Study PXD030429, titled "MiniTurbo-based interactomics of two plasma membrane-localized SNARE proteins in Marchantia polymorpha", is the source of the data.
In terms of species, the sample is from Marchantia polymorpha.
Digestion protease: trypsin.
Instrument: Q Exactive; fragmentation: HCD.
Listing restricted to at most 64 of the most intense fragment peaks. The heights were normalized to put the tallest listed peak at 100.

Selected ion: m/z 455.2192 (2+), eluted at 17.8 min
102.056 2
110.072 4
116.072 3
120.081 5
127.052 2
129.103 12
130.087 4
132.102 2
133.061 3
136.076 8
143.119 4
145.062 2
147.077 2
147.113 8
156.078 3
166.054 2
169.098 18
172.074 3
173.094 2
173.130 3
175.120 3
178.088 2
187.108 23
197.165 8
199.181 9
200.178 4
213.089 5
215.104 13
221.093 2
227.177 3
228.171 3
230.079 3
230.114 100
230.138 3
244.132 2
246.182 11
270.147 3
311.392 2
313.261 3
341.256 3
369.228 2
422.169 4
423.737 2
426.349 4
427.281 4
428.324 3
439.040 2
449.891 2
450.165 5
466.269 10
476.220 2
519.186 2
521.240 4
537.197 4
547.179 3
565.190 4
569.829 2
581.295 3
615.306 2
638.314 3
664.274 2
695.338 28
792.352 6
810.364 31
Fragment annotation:
ion	m/z
y1	147.113
y2	246.182
y4	466.269
y5	581.295
y6	638.314
y7	695.338
y8	810.364
b2	215.104
y1-H2O	129.103
y1-NH3	130.087
y2-H2O	228.171
y8-H2O	792.352
a2	187.108
a3	244.132
internal-DGG	230.079
imm. Y	136.076
Assignment: VDGGDGYVK (prob. 99%)
Modified residues: none | Precursor mass error: -0.1 ppm | Bond coverage: 7 of 8 | Source protein: Protein LTV1 homolog (AXG93_1865s1110, A0A176WH87) | Species: Marchantia polymorpha | Observed mass: 908.424 Da | Residues whose order the peaks leave open: G6-Y7